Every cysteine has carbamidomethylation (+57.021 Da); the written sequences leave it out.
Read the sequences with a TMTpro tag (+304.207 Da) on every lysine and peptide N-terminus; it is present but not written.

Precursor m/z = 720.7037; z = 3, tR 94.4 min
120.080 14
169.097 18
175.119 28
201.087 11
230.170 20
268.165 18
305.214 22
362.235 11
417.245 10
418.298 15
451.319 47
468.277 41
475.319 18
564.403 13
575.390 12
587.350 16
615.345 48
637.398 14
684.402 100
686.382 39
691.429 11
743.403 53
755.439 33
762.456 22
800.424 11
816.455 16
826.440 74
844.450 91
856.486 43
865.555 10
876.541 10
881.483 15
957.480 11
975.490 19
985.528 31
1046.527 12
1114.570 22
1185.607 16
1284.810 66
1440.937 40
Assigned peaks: [(684.402, "y6"), (844.450, "b5"), (826.440, "b5-H2O"), (743.403, "b4"), (615.345, "b2"), (856.486, "y8"), (468.277, "b1"), (686.382, "b3"), (755.439, "y7"), (985.528, "y9"), (175.119, "y1"), (1114.570, "y10"), (305.214, "tag ion"), (975.490, "b6"), (169.097, "internal-AP"), (268.165, "internal-PAV"), (587.350, "y5"), (816.455, "a5"), (1185.607, "y11"), (120.080, "imm(F)"), (1046.527, "b7"), (957.480, "b6-H2O"), (201.087, "internal-AE"), (417.245, "y3")]
ID: YFAGTMAEETAPAVLER [0.99]
Modified residues: only the fixed ones
Molecular formula: C90[13C]7H151N21[15N]2O30S
Calculated mass: 2159.0893 Da
Matched intensity: 70%
Bond coverage: 14 of 16
Residues whose order the peaks leave open: A13-V14, L15-E16

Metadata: The sample material stems from Mus musculus. The sample: material: chondrocytes; extract: total protein (unenriched); fraction: 12. Cleavage enzyme: trypsin. Measured on Orbitrap Fusion Lumos.